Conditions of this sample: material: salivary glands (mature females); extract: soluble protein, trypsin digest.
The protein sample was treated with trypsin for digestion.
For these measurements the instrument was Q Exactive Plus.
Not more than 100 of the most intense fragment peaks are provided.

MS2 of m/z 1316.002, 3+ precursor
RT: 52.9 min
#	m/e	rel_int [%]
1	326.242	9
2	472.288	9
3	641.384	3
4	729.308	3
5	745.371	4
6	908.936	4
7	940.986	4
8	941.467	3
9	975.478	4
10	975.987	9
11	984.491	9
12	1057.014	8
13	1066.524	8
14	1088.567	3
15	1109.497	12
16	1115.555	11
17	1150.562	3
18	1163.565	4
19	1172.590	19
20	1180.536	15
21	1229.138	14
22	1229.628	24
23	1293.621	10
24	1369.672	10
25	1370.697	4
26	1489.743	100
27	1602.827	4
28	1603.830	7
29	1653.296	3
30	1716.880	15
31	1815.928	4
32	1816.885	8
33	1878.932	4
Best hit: LLVVTDPHNDHQPITEASYVNIPVIAFC(+57.02)NTDSPLR
P(correct): 0.90
Mods: carbamidomethylation on C28
Chemical formula: C175H273N47O55S
Calculated mass: 3944.9731 Da
Share of listed intensity explained: 78%
Stretches of unproven order: L1-V3, V4-D6, P7-Q12, P13-A17, P23-V24, F27-D31, S32-R35
Fragment ions:
b3 326.24
y4 472.29
b6 641.38
internal PHNDHQ 729.31
y13 2+ 745.37
b17 2+ 940.99
b18-H2O 2+ 975.48
b18-NH3 2+ 975.99
b18 2+ 984.49
b19-H2O 2+ 1057.01
y9 1109.50
b20 2+ 1115.56
b21-H2O 2+ 1163.57
b21 2+ 1172.59
y10 1180.54
y11 1293.62
b12 1369.67
y13 1489.74
y14 1602.83
y14 M+1 1603.83
y29 2+ 1653.30
y15 1716.88
y16 1815.93